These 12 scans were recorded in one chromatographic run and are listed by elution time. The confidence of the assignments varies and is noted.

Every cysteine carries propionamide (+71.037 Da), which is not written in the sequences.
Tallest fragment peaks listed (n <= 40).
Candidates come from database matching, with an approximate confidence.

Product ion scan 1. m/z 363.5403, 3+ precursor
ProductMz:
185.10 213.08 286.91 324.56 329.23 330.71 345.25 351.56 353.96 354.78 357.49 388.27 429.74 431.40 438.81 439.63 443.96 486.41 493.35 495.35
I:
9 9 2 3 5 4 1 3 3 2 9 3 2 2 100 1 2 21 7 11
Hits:
  VLTDAAASGKR, 90%
Theoretical neutral mass: 1087.5986 Da | Error: +0.5 ppm
Explained peaks: {"388.27": "y8++", "438.81": "y9++", "495.35": "y10++", "213.08": "b2", "429.74": "y9-H2O++", "486.41": "y10-H2O++", "185.10": "a2", "357.49": "precursor-H2O+++"}

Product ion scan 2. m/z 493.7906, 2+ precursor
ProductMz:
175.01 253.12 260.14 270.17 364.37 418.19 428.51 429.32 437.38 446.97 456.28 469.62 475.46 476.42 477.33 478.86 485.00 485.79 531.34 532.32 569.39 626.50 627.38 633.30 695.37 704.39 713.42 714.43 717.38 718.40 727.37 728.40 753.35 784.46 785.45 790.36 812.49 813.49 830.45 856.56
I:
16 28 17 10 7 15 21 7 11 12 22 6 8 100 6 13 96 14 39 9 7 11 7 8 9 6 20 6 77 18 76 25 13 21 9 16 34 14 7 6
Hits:
  LRGELGSVR, 99%
Theoretical neutral mass: 985.5669 Da | Error: -0.2 ppm
Explained peaks: {"175.01": "y1", "418.19": "y4", "531.34": "y5", "717.38": "y7", "437.38": "y8++", "270.17": "b2", "456.28": "b4", "569.39": "b5", "626.50": "b6", "713.42": "b7", "812.49": "b8", "856.56": "y8-NH3", "253.12": "b2-NH3", "695.37": "b7-H2O", "784.46": "a8", "485.00": "precursor-H2O++", "532.32": "y5 13C", "714.43": "b7 13C", "718.40": "y7 13C", "813.49": "b8 13C"}

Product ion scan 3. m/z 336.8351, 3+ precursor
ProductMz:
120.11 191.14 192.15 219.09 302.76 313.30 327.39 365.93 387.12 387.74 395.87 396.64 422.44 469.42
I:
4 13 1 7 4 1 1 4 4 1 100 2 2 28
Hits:
  AFWGDKER, 90%
Theoretical neutral mass: 1007.4825 Da | Error: +1.0 ppm
Explained peaks: {"302.76": "y5++", "395.87": "y6++", "469.42": "y7++", "219.09": "b2", "191.14": "a2", "120.11": "Imm-F"}

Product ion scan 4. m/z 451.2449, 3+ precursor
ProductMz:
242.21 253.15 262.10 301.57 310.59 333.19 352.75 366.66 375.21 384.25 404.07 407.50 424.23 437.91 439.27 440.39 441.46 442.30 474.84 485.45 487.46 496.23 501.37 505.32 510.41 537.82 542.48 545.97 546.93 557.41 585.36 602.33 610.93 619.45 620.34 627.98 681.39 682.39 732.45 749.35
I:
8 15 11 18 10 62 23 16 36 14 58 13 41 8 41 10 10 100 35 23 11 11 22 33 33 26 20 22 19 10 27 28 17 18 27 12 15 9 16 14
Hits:
  IKETLFDTAASR, 99%
Theoretical neutral mass: 1350.7143 Da | Error: -1.1 ppm
Explained peaks: {"262.10": "y2", "333.19": "y3", "404.07": "y4", "505.32": "y5", "253.15": "y5++", "620.34": "y6", "310.59": "y6++", "384.25": "y7++", "242.21": "b2", "585.36": "b5", "732.45": "b6", "366.66": "b6++", "424.23": "b7++", "474.84": "b8++", "510.41": "b9++", "545.97": "b10++", "501.37": "b9-H2O++", "557.41": "a5"}

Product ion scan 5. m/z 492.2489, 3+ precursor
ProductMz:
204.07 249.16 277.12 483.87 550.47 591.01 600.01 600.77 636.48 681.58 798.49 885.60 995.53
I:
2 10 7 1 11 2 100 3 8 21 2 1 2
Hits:
  IYVDGNLHFPDGK, 90%
Theoretical neutral mass: 1473.7252 Da | Error: -0.2 ppm
Explained peaks: {"204.07": "y2", "550.47": "y10++", "600.01": "y11++", "681.58": "y12++", "277.12": "b2", "636.48": "b11++", "591.01": "y11-H2O++", "249.16": "a2"}

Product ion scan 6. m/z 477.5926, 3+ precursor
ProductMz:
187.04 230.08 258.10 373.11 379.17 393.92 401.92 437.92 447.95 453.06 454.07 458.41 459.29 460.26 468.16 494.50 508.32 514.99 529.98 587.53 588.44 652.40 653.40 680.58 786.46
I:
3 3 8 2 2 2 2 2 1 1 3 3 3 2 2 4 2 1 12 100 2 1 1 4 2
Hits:
  AWDALEELKLSR, 90%
Theoretical neutral mass: 1429.7565 Da | Error: -0.4 ppm
Explained peaks: {"437.92": "y7++", "494.50": "y8++", "529.98": "y9++", "587.53": "y10++", "680.58": "y11++", "454.07": "y11+++", "258.10": "b2", "373.11": "b3", "230.08": "a2"}

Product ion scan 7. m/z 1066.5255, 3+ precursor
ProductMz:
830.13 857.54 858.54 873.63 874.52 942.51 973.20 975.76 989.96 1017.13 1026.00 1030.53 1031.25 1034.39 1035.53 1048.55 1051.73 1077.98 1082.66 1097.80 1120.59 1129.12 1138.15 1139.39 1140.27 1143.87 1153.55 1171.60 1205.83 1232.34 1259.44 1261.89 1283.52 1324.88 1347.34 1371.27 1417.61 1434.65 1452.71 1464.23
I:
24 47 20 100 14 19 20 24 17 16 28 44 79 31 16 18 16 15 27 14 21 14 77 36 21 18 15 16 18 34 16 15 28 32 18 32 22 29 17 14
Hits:
  LYDGTMGSVTIGGTVSPAGGNFEEPVTQATLK, 60%
Explained peaks: {"857.54": "y8", "830.13": "y16++", "873.63": "y17++", "1030.53": "y21++", "1259.44": "y26++", "1324.88": "y27++", "1452.71": "b15", "1120.59": "b11-H2O", "1434.65": "b15-H2O", "858.54": "y8 13C"}

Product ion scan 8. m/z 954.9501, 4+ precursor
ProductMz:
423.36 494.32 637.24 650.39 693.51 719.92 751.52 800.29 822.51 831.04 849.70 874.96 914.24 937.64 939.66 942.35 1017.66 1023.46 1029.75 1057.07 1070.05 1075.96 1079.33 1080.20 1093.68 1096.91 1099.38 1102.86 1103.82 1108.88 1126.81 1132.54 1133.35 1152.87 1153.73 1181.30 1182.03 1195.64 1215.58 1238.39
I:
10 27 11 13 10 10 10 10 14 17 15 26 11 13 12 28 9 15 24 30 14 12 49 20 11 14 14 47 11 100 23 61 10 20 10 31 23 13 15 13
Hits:
  NIEHIPHEWGTAVNVQTMVFGNM(+15.99)GNDSATGVAFTR, 95%
Theoretical neutral mass: 3815.7784 Da | Error: -1.9 ppm
Explained peaks: {"423.36": "y3", "650.39": "y6", "751.52": "y7", "822.51": "y8", "1195.64": "y12", "831.04": "y16++", "693.51": "b12++", "849.70": "b15++", "1029.75": "b18++", "1079.33": "b19++", "1152.87": "b20++", "1181.30": "b21++", "1238.39": "b22++", "874.96": "b23+++", "1132.54": "b32+++", "494.32": "y4 or b4", "1108.88": "y31+++ or b31+++"}

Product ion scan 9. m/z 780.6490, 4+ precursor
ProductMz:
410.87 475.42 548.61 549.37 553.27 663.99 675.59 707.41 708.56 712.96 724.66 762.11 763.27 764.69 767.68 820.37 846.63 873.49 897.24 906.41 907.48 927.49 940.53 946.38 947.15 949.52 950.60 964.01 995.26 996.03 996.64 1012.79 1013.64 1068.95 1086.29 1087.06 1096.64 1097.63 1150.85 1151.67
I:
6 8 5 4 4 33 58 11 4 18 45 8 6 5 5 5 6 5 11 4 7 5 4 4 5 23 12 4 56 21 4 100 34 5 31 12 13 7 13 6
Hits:
  HVTLAANIEFPDEIPSVLEHGADGVGLYR, 90%
Theoretical neutral mass: 3118.5724 Da | Error: -1.8 ppm
Explained peaks: {"907.48": "y9", "906.41": "y17++", "964.01": "y18++", "1012.79": "y19++", "675.59": "y19+++", "1086.29": "y20++", "724.66": "y20+++", "1150.85": "y21++", "995.26": "y28+++", "707.41": "b7", "820.37": "b8", "410.87": "b8++", "949.52": "b9", "475.42": "b9++", "1096.64": "b10", "708.56": "b7 13C", "950.60": "b9 13C", "1097.63": "b10 13C"}

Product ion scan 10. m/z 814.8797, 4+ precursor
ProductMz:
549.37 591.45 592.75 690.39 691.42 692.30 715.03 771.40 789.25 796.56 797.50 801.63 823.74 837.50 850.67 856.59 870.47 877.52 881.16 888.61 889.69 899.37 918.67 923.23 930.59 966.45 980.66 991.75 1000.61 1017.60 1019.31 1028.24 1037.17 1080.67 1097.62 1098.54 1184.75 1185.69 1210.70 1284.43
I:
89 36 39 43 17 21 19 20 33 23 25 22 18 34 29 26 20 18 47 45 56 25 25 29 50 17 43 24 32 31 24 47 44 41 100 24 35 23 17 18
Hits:
  STATTLDVVEGM(+15.99)QFDQGYLSPYFVTDAER, 90%
Theoretical neutral mass: 3255.4918 Da | Error: -0.6 ppm
Explained peaks: {"591.45": "y5", "837.50": "y7", "1000.61": "y8", "1097.62": "y9", "549.37": "y9++", "1184.75": "y10", "823.74": "y14++", "881.16": "y15++", "888.61": "b9", "1017.60": "b10", "899.37": "b17++", "980.66": "b18++", "1037.17": "b19++", "1080.67": "b20++", "1210.70": "b22++", "771.40": "b8-H2O", "797.50": "b15-H2O++", "1028.24": "b19-H2O++", "690.39": "y6 or b7", "870.47": "b16++ or b9-H2O", "1284.43": "y22++ or b23++", "1098.54": "y9 13C", "1185.69": "y10 13C"}

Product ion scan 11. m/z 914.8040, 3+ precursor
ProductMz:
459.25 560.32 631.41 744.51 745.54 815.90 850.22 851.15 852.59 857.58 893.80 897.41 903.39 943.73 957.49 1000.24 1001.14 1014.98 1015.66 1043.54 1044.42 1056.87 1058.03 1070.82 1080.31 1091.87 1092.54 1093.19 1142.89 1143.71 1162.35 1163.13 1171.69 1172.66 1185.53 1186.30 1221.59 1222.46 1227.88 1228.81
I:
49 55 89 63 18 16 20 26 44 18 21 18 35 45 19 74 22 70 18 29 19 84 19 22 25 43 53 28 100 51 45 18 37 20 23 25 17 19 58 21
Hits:
  GILADDPFQTIDQEGVGELIATGINR, 90%
Theoretical neutral mass: 2741.3872 Da | Error: +1.1 ppm
Explained peaks: {"459.25": "y4", "560.32": "y5", "631.41": "y6", "744.51": "y7", "857.58": "y8", "1043.54": "y10", "893.80": "y17++", "957.49": "b9", "1171.69": "b11", "943.73": "b18++", "1000.24": "b19++", "1056.87": "b20++", "1092.54": "b21++", "1227.88": "b24++", "1070.82": "y20-H2O++", "1162.35": "b23-H2O++", "1142.89": "b22++ or y11", "745.54": "y7 13C", "1044.42": "y10 13C", "1172.66": "b11 13C"}

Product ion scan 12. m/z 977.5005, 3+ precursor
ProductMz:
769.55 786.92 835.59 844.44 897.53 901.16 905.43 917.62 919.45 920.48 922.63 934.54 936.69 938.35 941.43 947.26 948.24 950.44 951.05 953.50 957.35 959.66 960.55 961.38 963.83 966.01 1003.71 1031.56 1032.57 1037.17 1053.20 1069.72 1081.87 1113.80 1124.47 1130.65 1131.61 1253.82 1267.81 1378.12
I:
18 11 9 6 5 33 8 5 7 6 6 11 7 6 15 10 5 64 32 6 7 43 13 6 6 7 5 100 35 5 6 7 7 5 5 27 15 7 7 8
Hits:
  VGTVELAVGAQEISFADIVPDIDEDSLK, 90%
Theoretical neutral mass: 2929.4808 Da | Error: -0.4 ppm
Explained peaks: {"934.54": "y8", "1031.56": "y9", "1130.65": "y10", "953.50": "y17++", "1053.20": "y19++", "769.55": "b8", "897.53": "b10", "1267.81": "b13", "786.92": "b16++", "901.16": "b18++", "950.44": "b19++", "835.59": "b17-H2O++", "1032.57": "y9 13C", "1131.61": "y10 13C"}

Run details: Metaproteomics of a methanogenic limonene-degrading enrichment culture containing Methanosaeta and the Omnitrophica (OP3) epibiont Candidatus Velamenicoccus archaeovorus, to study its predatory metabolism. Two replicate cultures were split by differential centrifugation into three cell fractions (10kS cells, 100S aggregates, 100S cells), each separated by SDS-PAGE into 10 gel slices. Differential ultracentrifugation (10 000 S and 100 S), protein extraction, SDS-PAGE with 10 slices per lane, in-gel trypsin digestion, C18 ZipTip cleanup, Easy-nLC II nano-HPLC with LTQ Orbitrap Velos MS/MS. Sample details: run type: fraction series; organism: Methanosaeta and Candidatus Velamenicoccus archaeovorus (enrichment culture); material: cells; medium: methanogenic medium with limonene as carbon source; extract: 10 000 S pellet (10kS cells); fraction: gel slice 04. Enzymatic digestion was performed using trypsin. Acquisition details: instrument LTQ Orbitrap Velos, fragmentation CID. Fragments were measured at unit resolution, so match them within 0.5 m/z.